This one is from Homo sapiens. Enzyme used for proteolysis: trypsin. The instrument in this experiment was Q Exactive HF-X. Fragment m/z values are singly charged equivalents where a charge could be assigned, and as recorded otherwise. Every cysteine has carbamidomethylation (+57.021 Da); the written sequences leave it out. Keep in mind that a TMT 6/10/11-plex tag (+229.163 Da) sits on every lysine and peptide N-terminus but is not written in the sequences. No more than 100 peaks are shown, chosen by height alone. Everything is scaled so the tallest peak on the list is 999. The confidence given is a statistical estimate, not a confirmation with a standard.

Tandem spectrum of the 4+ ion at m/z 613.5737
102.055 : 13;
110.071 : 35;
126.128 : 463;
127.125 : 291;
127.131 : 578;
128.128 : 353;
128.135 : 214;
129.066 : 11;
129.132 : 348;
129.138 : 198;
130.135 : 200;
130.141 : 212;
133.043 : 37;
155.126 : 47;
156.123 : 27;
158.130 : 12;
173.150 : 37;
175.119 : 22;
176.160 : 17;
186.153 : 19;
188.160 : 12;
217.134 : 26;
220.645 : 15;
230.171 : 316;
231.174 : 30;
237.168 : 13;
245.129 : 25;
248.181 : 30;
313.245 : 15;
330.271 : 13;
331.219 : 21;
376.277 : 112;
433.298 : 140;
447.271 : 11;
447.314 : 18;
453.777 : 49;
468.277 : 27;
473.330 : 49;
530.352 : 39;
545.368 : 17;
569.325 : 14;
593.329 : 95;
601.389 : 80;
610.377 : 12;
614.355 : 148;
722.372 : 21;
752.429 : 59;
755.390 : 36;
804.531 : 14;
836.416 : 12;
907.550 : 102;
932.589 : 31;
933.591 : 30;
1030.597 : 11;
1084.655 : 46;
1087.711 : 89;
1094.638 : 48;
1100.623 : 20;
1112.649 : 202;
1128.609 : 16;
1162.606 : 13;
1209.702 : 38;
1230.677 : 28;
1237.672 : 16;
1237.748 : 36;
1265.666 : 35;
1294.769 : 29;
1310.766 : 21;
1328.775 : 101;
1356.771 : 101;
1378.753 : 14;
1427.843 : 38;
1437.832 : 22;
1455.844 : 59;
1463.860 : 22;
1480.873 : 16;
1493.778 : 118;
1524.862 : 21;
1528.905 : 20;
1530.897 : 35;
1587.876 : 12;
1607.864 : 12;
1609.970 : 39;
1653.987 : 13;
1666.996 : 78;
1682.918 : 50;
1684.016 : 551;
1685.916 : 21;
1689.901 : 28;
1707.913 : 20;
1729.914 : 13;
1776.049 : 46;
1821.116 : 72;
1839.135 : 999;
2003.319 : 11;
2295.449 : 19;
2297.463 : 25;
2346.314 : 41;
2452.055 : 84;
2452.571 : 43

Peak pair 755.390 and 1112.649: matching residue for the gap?
The peaks are 357.259 apart, matching lysine (K) with a TMT 6/10/11-plex tag with residue mass 357.258.

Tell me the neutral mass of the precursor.
2450.266 Da, from (m/z − 1.00728) × 4.

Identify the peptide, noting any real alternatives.
THTGEKPFVCNECGK - secure

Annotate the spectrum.
102.055: imm. E | 110.071: imm. H | 126.128: reporter ion | 127.125: reporter ion | 127.131: reporter ion | 128.128: reporter ion | 128.135: reporter ion | 129.132: reporter ion | 129.138: reporter ion | 130.135: reporter ion | 130.141: reporter ion | 133.043: imm. C(cam) | 230.171: cleaved tag | 231.174: cleaved tag iso1 | 331.219: b1 | 376.277: y1 | 433.298: y2 | 468.277: b2 | 569.325: b3 | 593.329: y3 | 722.372: y4 | 755.390: b5 | 836.416: y5 | 1084.655: a6 | 1094.638: b6-H2O | 1112.649: b6 | 1209.702: b7 | 1328.775: a8 | 1356.771: b8 | 1427.843: a9 | 1437.832: b9-H2O | 1455.844: b9 | 1729.914: b11